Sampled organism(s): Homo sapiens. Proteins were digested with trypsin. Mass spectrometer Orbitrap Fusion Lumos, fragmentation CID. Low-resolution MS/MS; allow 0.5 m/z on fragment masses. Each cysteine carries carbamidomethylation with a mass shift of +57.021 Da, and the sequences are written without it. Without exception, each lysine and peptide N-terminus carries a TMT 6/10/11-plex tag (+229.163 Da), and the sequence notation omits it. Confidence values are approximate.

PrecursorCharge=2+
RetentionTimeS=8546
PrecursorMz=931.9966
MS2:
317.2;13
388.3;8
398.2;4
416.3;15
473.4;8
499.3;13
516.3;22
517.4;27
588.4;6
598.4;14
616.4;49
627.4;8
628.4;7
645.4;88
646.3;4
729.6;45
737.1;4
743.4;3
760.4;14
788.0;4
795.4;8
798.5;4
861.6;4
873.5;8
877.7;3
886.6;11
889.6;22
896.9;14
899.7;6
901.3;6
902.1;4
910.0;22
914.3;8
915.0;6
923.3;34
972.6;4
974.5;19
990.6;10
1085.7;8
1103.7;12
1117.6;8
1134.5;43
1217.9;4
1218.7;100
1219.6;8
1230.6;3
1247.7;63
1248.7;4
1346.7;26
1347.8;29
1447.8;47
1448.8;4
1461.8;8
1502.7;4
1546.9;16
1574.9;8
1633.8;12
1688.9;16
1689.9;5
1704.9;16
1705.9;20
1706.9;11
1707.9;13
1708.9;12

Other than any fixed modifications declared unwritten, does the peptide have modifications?
Negative.

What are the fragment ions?
1218.7,b9
645.4,y5
1247.7,y10
616.4,b4
1447.8,y12
729.6,b5
1134.5,y9
923.3,precursor-H2O 2+
1347.8,b10
517.4,b3
1346.7,y11
889.6,b6
516.3,y4
974.5,y8
1546.9,y13
1688.9,b13
416.3,b2
760.4,y6
598.4,b4-H2O
317.2,b1
499.3,y4-NH3 or b3-H2O
1103.7,b8
990.6,b7
1117.6,y9-NH3
1219.6,b9 13C
873.5,y7
627.4,y5-H2O
1574.9,b12
1461.8,b11
1085.7,b8-H2O
388.3,a2
588.4,a4
1689.9,b13 13C
1248.7,y10 13C
972.6,b7-H2O
1448.8,y12 13C
646.3,y5 13C
861.6,a6
398.2,b2-H2O
1230.6,y10-NH3
743.4,y6-NH3

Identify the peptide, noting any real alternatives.
SVTVLCTLDENLNR (99%)

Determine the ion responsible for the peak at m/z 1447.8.
Assignment for m/z 1447.8: y12, i.e. the last 12 residues (TVLCTLDENLNR), charge 1+.

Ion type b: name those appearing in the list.
b1, b2, b3, b4, b5, b6, b7, b8, b9, b10, b11, b12 and b13.

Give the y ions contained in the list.
y4, y5, y6, y7, y8, y9, y10, y11, y12 and y13.

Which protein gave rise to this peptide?
Protein phosphatase Slingshot homolog 2 (SSH2, Q76I76), residues 1049 to 1062.